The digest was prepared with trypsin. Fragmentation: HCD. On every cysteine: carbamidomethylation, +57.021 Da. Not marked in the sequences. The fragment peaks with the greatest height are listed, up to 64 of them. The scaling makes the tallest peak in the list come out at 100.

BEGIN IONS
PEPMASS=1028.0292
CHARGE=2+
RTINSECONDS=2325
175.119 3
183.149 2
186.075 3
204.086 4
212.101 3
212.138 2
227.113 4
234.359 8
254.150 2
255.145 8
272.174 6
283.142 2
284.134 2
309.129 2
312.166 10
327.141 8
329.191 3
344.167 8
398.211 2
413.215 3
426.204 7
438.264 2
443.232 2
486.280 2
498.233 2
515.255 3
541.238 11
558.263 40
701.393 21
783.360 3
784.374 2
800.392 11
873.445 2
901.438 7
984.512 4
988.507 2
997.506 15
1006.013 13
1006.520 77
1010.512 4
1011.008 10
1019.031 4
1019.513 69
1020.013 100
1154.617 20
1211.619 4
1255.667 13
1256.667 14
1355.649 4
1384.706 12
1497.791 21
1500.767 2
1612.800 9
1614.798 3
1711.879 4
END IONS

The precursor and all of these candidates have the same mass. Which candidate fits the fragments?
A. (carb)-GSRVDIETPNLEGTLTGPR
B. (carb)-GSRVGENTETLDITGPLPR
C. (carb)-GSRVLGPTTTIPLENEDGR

A, which is (carb)-GSRVDIETPNLEGTLTGPR.

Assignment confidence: 99%
Annotation: {"y1": 175.119, "y2": 272.174, "y3": 329.191, "y7": 701.393, "y11": 1154.617, "y12": 1255.667, "y13": 1384.706, "y14": 1497.791, "y15": 1612.800, "y16": 1711.879, "b3": 344.167, "b4": 443.232, "b5": 558.263, "b7": 800.392, "b8": 901.438, "y2-17": 255.145, "y3-17": 312.166, "y4-17": 413.215, "b3-17": 327.141, "b4-17": 426.204, "b5-17": 541.238, "b7-17": 783.360, "a8": 873.445, "precursor-18(2+)": 1019.031, "precursor-17(2+)": 1019.513, "int PN": 212.101, "precursor-17(2+) isotope": 1020.013, "y12 isotope": 1256.667}